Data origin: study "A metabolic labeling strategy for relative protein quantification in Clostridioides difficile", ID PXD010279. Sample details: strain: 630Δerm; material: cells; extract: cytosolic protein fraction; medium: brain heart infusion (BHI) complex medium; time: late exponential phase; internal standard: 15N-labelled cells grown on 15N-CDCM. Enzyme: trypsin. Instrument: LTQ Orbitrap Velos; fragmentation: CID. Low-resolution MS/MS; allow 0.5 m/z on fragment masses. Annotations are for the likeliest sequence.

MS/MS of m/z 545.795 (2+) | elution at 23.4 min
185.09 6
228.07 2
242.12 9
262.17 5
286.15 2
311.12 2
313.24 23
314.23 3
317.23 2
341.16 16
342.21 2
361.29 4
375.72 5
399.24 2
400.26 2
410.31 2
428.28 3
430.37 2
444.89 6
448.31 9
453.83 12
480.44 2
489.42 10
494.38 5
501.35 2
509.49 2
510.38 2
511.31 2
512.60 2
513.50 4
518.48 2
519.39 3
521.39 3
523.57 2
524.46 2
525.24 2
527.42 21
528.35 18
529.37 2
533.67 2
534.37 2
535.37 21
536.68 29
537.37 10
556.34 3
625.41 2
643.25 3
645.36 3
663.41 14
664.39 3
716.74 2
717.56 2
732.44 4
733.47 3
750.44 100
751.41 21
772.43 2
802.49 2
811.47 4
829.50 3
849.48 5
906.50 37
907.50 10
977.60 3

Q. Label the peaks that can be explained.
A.
mz,ion
185.09,b2
242.12,b3
262.17,y2
313.24,a4
341.16,b4
361.29,y3
375.72,y7++
410.31,b5-H2O
428.28,b5
448.31,y4
453.83,y9++
489.42,y10++
535.37,y5
536.68,parent-H2O++
556.34,b6
625.41,b7-H2O
643.25,b7
645.36,y6-H2O
663.41,y6
664.39,y6 M+1
732.44,y7-H2O
750.44,y7
751.41,y7 M+1
811.47,b9-H2O
829.50,b9
849.48,y8
906.50,y9
907.50,y9 M+1
977.60,y10

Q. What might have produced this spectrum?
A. LAGVSQSSVSR
Assignment confidence: 99%

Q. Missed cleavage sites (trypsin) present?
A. There are none.

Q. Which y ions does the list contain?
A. y2, y3, y4, y5, y6, y7, y8, y9 and y10.